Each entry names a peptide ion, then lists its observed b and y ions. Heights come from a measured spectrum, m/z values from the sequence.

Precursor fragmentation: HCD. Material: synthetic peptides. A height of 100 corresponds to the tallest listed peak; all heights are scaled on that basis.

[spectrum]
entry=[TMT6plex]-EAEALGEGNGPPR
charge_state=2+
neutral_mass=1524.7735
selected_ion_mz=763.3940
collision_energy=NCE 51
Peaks
175.1190|35 = y1
272.1717|11 = y2
359.2128|87 = b1
369.2245|18 = y3
426.2459|19 = y4
430.2499|46 = b2
540.2889|4 = y5
559.2925|100 = b3
597.3104|17 = y6
630.3297|76 = b4
726.3529|2 = y7
743.4137|17 = b5
783.3744|3 = y8
800.4351|15 = b6
896.4584|2 = y9
929.4777|4 = b7
967.4955|4 = y10
986.4992|3 = b8
1167.5753|2 = y12

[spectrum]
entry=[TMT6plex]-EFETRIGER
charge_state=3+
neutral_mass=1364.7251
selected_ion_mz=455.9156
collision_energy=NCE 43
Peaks
175.1190|100 = y1
181.0951|2 = y3++
304.1616|3 = y2
315.6877|8 = y5++
359.2128|88 = b1
361.1830|63 = y3
366.2116|88 = y6++
430.7329|3 = y7++
446.7399|15 = b5++
474.2671|68 = y4
504.2671|26 = y8++
506.2812|66 = b2
531.7927|6 = b7++
596.3140|14 = b8++
635.3238|45 = b3
736.3715|7 = b4
1007.5269|2 = y8

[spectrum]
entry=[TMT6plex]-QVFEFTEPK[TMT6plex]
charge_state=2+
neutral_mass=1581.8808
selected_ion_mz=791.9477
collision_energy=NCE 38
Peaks
358.2288|57 = b1
376.2757|39 = y1
457.2972|29 = b2
473.3285|100 = y2
604.3656|16 = b3
703.4188|14 = y4
733.4082|31 = b4
850.4872|14 = y5
880.4766|15 = b5
979.5298|5 = y6
981.5243|11 = b6
1110.5669|16 = b7
1126.5981|13 = y7
1225.6666|8 = y8

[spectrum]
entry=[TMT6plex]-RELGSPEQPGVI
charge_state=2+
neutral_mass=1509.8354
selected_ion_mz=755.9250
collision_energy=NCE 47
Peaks
132.1019|18 = y1
231.1703|29 = y2
385.2445|17 = y4
386.2713|56 = b1
435.2558|29 = b6++
499.7770|97 = b7++
515.3139|29 = b2
563.8063|53 = b8++
628.3979|9 = b3
640.8434|4 = b10++
685.4194|24 = b4
772.4515|35 = b5
869.5042|11 = b6
998.5468|100 = b7
1126.6053|24 = b8
1223.6582|4 = b9

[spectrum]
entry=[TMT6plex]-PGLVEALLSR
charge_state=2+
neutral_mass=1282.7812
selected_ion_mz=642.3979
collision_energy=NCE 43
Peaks
175.1190|100 = y1
262.1510|21 = y2
327.2230|1 = b1
375.2350|14 = y3
384.2444|37 = b2
488.3191|9 = y4
497.3285|60 = b3
559.3562|70 = y5
596.3969|46 = b4
688.3988|15 = y6
725.4395|85 = b5
787.4672|19 = y7
796.4766|96 = b6
900.5513|7 = y8
909.5607|45 = b7
957.5728|17 = y9
1022.6448|8 = b8

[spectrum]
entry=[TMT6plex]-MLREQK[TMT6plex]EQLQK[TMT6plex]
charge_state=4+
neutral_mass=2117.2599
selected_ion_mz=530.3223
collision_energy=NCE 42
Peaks
315.7016|8 = b3++
361.2107|16 = b1
376.2757|100 = y1
458.6040|15 = b7+++
474.2948|23 = b2
501.2902|10 = b8+++
504.3343|77 = y2
581.6711|8 = b10+++
616.3923|9 = y6++
617.4184|45 = y3
680.4216|8 = y7++
687.4024|11 = b7++
745.4769|16 = y4
751.4317|12 = b8++
874.5195|9 = y5
887.4970|9 = b5